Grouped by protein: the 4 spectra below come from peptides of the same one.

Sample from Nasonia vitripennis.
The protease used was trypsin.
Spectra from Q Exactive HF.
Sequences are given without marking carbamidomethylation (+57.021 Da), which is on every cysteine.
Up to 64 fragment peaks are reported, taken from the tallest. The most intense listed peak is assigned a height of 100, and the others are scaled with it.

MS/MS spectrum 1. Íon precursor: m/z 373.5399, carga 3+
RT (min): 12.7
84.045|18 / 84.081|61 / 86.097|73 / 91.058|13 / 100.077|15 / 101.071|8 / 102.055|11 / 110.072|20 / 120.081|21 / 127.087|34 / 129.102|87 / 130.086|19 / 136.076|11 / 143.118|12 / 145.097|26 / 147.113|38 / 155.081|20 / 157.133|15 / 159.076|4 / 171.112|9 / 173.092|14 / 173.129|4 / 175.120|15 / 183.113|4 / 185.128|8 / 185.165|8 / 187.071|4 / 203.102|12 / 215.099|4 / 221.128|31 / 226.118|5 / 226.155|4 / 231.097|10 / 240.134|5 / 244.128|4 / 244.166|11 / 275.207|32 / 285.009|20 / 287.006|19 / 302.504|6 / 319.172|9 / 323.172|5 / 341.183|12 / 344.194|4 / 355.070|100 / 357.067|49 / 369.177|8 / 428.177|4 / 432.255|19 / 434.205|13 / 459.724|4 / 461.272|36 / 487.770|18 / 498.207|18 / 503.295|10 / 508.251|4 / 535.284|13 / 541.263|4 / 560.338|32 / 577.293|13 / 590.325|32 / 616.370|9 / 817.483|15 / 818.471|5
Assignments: 84.05 -> imm(E-H2O), 84.08 -> imm(K-NH3), 86.10 -> imm(L/I), 102.06 -> imm(E), 129.10 -> y_1-H2O, 130.09 -> y_1-NH3, 145.10 -> a_2, 147.11 -> y_1, 155.08 -> b_2-H2O, 173.09 -> b_2, 275.21 -> y_2, 428.18 -> b_5-H2O, 461.27 -> y_4, 541.26 -> b_6-H2O, 560.34 -> y_5, 817.48 -> y_8
Candidates, best first:
- ATEGSIVADKK, secure

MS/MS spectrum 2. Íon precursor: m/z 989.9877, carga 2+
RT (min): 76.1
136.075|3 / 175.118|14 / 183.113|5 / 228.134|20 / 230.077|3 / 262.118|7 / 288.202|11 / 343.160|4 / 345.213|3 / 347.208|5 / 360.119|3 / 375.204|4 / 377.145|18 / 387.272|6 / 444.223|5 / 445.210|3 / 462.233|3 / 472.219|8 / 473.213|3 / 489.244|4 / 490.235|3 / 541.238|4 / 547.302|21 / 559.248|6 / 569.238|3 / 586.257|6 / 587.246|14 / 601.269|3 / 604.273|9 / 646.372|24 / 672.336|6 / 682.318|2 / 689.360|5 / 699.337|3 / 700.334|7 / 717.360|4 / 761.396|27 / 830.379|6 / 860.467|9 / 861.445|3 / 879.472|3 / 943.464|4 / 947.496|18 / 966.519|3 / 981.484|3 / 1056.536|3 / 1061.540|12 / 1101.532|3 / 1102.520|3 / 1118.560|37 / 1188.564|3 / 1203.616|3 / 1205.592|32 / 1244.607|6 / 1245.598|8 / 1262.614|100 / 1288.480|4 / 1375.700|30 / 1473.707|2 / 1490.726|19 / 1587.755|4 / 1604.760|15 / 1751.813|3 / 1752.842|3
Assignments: 175.12 -> y_1, 228.13 -> b_3, 230.08 -> ND internal, 262.12 -> FN internal, 288.20 -> y_2, 343.16 -> NDL internal, 347.21 -> a_4, 375.20 -> b_4, 377.15 -> FND internal, 387.27 -> y_3, 472.22 -> b_5-NH3, 489.24 -> b_5, 547.30 -> y_4, 586.26 -> b_6-H2O, 587.25 -> b_6-NH3, 604.27 -> b_6, 646.37 -> y_5, 689.36 -> a_7, 700.33 -> b_7-NH3, 717.36 -> b_7, 761.40 -> y_6, 860.47 -> y_7, 947.50 -> y_8, 1061.54 -> y_9, 1101.53 -> y_10-NH3, 1118.56 -> y_10, 1188.56 -> y_11-NH3, 1205.59 -> y_11, 1244.61 -> y_12-H2O, 1245.60 -> y_12-NH3, 1262.61 -> y_12, 1375.70 -> y_13, 1473.71 -> y_14-NH3, 1490.73 -> y_14, 1604.76 -> y_15
Candidates, best first:
- AGVFNDLGSGNSVDVCVIR, secure

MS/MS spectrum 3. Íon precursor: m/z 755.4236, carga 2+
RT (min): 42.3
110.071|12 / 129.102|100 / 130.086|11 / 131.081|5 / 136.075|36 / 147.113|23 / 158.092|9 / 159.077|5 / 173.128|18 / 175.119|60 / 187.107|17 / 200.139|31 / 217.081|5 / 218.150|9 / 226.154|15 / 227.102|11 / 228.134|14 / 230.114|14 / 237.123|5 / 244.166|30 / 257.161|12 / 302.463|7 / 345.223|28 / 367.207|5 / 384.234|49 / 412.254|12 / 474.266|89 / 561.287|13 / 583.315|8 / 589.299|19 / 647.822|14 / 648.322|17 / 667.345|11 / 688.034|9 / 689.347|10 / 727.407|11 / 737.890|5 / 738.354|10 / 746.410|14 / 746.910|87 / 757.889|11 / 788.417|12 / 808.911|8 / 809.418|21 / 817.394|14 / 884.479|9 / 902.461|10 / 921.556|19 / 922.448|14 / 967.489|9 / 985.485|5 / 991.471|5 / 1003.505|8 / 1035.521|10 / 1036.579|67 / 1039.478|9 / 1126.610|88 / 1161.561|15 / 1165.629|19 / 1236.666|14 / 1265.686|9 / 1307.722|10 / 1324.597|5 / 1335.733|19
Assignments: 158.09 -> y_1-NH3, 175.12 -> y_1, 200.14 -> a_2, 228.13 -> b_2, 257.16 -> y_2-NH3, 345.22 -> y_3, 367.21 -> b_3-NH3, 384.23 -> b_3, 474.27 -> y_4, 583.32 -> b_10 2+, 589.30 -> y_5, 746.41 -> precursor-H2O 2+, 746.91 -> precursor-NH3 2+, 817.39 -> y_7, 921.56 -> b_8, 1036.58 -> b_9, 1126.61 -> y_10, 1165.63 -> b_10, 1236.67 -> b_11, 1265.69 -> y_11-NH3, 1335.73 -> b_12
Candidates, best first:
- NIRPVIVEDEAVR, secure
Probably mixed in: KAGIANM(ox)YGIAGTTNVQGEEVK/3 at m/z 756.39, with 147.11 -> y_1, 561.29 -> y_5, 689.35 -> y_6, 788.42 -> y_7, 902.46 -> y_8, 922.45 -> b_9, 1003.51 -> y_9

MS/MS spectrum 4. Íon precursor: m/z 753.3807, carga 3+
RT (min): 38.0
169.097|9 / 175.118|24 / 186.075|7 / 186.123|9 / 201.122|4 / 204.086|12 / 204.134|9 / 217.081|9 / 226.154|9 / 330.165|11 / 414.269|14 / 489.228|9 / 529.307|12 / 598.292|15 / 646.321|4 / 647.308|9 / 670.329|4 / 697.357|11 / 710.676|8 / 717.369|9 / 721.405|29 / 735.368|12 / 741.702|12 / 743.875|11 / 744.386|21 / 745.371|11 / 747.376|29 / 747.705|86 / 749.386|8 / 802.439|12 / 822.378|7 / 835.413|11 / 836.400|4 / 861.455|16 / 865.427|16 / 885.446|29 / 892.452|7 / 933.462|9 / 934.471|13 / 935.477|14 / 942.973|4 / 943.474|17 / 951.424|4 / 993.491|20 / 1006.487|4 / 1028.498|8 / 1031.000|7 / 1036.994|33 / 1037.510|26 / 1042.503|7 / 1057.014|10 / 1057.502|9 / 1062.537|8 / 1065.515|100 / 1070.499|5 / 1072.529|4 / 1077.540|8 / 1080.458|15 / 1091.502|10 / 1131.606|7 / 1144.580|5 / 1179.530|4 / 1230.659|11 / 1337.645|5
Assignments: 169.10 -> b_2-NH3, 175.12 -> y_1, 186.12 -> b_2, 201.12 -> LS internal, 217.08 -> TD internal, 330.17 -> ELS internal, 489.23 -> b_5, 647.31 -> b_11-NH3 2+, 710.68 -> y_18 3+, 747.38 -> y_12 2+, 747.71 -> precursor-NH3 3+, 835.41 -> y_7, 942.97 -> y_15 2+, 993.49 -> y_16 2+, 1028.50 -> y_17-NH3 2+, 1036.99 -> y_17 2+, 1042.50 -> b_18 2+, 1057.01 -> y_18-NH3 2+, 1065.52 -> y_18 2+, 1077.54 -> y_9, 1337.65 -> y_11
Candidates, best first:
- KGSTDYIRPYELSCVKGER, secure

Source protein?
Proteasome subunit beta (100121398, A0A7M7G7V8).

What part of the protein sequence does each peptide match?
ATEGSIVADKK (59-69), AGVFNDLGSGNSVDVCVIR (200-218), KGSTDYIRPYELSCVKGER (219-237), NIRPVIVEDEAVR (254-266).

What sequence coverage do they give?
62 of 277 residues (22%).